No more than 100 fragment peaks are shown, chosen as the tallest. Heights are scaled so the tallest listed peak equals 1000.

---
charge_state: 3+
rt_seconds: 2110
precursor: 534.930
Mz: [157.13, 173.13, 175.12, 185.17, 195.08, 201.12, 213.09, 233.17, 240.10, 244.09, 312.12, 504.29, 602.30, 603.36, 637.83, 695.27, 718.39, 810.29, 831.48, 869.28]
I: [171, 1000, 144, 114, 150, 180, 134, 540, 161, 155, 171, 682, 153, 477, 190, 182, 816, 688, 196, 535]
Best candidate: QEAAENELDVSNRK
Estimated confidence: fairly high
Formula: C64H107N21O27; Monoisotopic mass: 1601.7645 Da; Intensity explained: 44%; Bonds covered: 6 of 13; From protein: Sulfolipid biosynthesis protein (SQDB1, B8C7K5); Location: 387-400; Stretches of unproven order: Q1-A3, E5-E7, S11-K14
Fragment ions: 504.29 -> y4, 603.36 -> y5, 718.39 -> y6, 831.48 -> y7, 602.30 -> y10++, 637.83 -> y11++, 240.10 -> b2-H2O, 312.12 -> b3-NH3, 244.09 -> internal EN

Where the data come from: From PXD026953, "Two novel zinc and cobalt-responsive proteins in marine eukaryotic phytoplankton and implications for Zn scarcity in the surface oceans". Sample conditions: organism: Thalassiosira pseudonana; strain: CCMP1335; material: whole cells; treatment: cobalt added (no zinc); time: log phase; medium: EDTA-buffered trace metal seawater medium. The peptides result from digestion with trypsin. Instrument used: Q Exactive.